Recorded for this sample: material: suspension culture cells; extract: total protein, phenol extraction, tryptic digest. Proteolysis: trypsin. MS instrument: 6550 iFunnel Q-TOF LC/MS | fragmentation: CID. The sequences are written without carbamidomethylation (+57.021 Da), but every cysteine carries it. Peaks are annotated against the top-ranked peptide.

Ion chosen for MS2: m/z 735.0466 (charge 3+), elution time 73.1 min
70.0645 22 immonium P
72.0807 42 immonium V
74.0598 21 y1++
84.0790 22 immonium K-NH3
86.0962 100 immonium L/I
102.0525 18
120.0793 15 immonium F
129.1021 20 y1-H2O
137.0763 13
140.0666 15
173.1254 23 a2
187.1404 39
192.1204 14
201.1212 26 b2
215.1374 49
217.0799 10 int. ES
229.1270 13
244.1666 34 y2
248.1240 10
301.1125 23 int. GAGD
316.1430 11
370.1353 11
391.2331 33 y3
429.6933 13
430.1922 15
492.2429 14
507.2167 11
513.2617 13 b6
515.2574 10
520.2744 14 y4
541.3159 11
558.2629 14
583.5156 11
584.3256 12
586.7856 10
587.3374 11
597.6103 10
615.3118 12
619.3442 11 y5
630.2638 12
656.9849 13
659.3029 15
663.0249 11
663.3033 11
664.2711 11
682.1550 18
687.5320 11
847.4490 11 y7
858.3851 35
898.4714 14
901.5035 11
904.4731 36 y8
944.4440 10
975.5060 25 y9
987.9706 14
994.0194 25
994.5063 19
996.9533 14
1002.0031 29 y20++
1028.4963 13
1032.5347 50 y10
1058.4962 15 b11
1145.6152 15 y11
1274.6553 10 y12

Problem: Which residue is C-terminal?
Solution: The residue is lysine (K).

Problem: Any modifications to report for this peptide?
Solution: No reportable modification.

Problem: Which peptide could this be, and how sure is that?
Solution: VTPAGSTESVEIGAGDLVEFPK (prob. 99%)

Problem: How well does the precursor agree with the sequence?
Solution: The error is +5.6 ppm relative to the theoretical m/z of 735.0425.

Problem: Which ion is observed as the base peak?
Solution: m/z: 86.0962 | Ion: immonium L/I | Description: the immonium ion of leucine or isoleucine

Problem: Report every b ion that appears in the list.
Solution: b2, b6 and b11.